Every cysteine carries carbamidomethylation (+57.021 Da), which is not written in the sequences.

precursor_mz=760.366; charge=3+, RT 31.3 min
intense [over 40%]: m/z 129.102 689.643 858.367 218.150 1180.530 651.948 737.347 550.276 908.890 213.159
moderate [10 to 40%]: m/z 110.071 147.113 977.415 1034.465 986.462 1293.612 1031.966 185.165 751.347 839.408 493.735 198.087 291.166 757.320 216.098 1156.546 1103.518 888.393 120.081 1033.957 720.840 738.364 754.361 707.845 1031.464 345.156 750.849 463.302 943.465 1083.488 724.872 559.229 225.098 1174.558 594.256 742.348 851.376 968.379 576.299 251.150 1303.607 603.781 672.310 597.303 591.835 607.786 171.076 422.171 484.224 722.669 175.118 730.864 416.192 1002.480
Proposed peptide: LVIHDCTPEDIKTYTCDAK
Match confidence: 99%
Alternative assignments: n/a
Mods: only the fixed ones | Explained intensity: 67% | Bond coverage: 16 of 18 | Protein's organism: Homo sapiens | Precursor neutral mass: 2278.076 Da
Peak identities: 110.07 (imm(H)); 129.10 (y1-H2O); 147.11 (y1); 185.17 (a2); 213.16 (b2); 218.15 (y2); 251.15 (int IH); 463.30 (b4); 493.74 (y8++); 550.28 (y9++); 594.26 (y5); 607.79 (y10++); 651.95 (y16+++); 672.31 (y11++); 689.64 (y17+++); 720.84 (y12++); 722.67 (y18+++); 738.36 (b6); 754.36 (precursor-H2O+++); 757.32 (y6); 839.41 (b7); 851.38 (y14++); 858.37 (y7); 908.89 (y15++); 977.42 (y16++); 986.46 (y8); 1031.46 (b17++); 1031.97 (b17++ iso1); 1033.96 (y17++); 1034.47 (y17++ iso1); 1083.49 (y18++); 1180.53 (b10); 1293.61 (b11)

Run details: Organism(s): Homo sapiens. The sample was digested using trypsin. Fragmentation | HCD.